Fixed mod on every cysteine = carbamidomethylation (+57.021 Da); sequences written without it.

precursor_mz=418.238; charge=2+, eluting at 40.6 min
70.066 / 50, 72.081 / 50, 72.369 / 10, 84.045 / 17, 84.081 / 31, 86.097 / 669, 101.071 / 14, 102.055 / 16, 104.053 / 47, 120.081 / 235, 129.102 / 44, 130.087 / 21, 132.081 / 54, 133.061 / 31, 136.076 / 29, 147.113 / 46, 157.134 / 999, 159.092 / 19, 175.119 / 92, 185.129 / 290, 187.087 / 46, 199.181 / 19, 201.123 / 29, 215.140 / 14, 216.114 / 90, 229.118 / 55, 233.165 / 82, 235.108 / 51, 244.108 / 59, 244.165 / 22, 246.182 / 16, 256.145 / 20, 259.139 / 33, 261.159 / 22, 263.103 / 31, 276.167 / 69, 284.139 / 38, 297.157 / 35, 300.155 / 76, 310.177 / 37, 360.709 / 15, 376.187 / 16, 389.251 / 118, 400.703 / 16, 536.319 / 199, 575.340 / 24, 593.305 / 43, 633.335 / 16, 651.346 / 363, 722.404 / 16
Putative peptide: ALDFLTR (0.98)
Mods: none; Calculated mass: 834.4600 Da; Backbone bonds with an ion: 5 of 6; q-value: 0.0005; Taxon: Psylliodes chrysocephalus; Order not shown by the fragments: A1-L2
Fragment ions:
157.134 → a2+
86.097 → imm. L/I
651.346 → y5+
185.129 → b2+
120.081 → imm. F
536.319 → y4+
389.251 → y3+
175.119 → y1+
233.165 → FL-CO internal
300.155 → b3+
276.167 → y2+
229.118 → LD internal
235.108 → DF-CO internal
259.139 → y2-NH3+
263.103 → DF internal
201.123 → LD-CO internal
261.159 → FL internal
376.187 → LDF internal
633.335 → y5-H2O+
215.140 → LT internal

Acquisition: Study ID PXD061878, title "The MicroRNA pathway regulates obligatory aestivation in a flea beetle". The specimen is from Psylliodes chrysocephalus. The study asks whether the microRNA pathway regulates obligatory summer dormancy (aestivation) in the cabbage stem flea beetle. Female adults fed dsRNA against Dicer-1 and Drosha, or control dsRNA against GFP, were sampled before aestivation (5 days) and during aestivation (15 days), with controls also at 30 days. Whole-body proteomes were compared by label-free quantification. Conditions of this sample: material: whole body, adult females (pool of 4). enzyme=trypsin. The spectra come from Q Exactive, and fragmentation was by HCD.